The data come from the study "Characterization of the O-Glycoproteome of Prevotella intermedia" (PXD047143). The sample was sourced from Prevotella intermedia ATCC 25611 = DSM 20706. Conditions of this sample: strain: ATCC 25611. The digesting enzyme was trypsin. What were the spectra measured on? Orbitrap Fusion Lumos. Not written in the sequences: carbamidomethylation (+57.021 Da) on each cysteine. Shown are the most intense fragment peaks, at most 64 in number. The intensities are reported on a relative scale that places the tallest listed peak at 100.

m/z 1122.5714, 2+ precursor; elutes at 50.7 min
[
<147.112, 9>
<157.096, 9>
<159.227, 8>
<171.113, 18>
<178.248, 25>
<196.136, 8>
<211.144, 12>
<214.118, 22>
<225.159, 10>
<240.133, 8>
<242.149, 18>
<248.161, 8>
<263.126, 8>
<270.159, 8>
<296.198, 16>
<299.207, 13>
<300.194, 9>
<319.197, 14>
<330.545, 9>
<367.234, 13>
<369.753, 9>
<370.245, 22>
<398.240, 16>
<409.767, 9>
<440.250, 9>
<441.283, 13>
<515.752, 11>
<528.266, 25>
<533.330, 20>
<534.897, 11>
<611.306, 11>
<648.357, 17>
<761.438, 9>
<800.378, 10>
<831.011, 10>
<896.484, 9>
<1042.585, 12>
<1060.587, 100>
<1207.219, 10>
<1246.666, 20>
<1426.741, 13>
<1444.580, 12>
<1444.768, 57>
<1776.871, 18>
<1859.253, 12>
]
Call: GVGLAASEDPTWPTTLN(deam)TLATK (99%)
Mods: deamidation on N17
Formula: C99H158N24O35
Calculated mass: 2243.1321 Da
Precursor mass error: -1.7 ppm
Matched intensity: 57%
Backbone bonds with an ion: 12 of 21
Order not shown by the fragments: G1-V2, L4-A5, A6-D9, P10-T11, P13-T15, T18-L19
Labelled peaks:
* 1060.587 = y10
* 1444.768 = y13
* 528.266 = int PTTLN(deam)
* 370.245 = a5
* 214.118 = b3
* 533.330 = y5
* 1246.666 = y11
* 242.149 = int GLA
* 171.113 = int GL
* 648.357 = y6
* 398.240 = b5
* 319.197 = y3
* 1042.585 = y10-H2O
* 800.378 = b9
* 761.438 = y7
* 147.112 = y1
* 157.096 = b2
* 248.161 = y2